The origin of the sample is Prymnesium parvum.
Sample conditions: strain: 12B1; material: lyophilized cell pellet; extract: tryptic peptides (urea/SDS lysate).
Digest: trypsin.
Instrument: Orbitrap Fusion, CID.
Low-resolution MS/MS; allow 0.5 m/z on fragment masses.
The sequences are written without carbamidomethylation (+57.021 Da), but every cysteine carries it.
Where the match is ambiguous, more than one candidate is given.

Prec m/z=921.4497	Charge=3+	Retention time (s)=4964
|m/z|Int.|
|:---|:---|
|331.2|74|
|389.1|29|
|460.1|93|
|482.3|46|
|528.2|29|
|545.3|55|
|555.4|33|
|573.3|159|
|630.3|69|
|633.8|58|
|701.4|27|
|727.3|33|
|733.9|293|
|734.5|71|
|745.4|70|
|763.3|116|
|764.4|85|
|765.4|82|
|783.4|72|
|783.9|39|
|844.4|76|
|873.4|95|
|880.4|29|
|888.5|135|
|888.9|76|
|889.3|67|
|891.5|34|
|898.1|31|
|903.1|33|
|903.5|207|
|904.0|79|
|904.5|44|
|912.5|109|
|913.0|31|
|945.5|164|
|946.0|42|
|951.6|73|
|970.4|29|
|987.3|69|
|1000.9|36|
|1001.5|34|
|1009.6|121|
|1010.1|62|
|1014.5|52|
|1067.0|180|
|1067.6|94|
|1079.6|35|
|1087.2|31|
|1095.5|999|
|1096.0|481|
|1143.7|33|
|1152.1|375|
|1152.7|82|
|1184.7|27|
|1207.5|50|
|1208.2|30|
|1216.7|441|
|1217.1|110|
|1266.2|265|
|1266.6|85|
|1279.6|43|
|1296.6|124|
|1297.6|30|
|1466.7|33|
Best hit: ACVELGDQNPIVSIHDQGAGGNGNVLK
P(correct): 99%
Monoisotopic mass: 2761.3453 Da
Precursor mass error: -6.5 ppm
Intensity explained: 62%
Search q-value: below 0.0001
Species: Prymnesium parvum
Precursor neutral mass: 2761.327 Da
Fragment matches:
701.4	y7
1014.5	y11
1266.6	y13
633.8	y13++
1466.7	y15
733.9	y15++
783.4	y16++
888.5	y18++
945.5	y19++
1009.6	y20++
1067.0	y21++
1095.5	y22++
1152.1	y23++
1216.7	y24++
1266.2	y25++
331.2	b3
460.1	b4
573.3	b5
630.3	b6
745.4	b7
873.4	b8
987.3	b9
1296.6	b12
727.3	b7-H2O
970.4	b9-NH3
1279.6	b12-NH3
1297.6	b12 isotope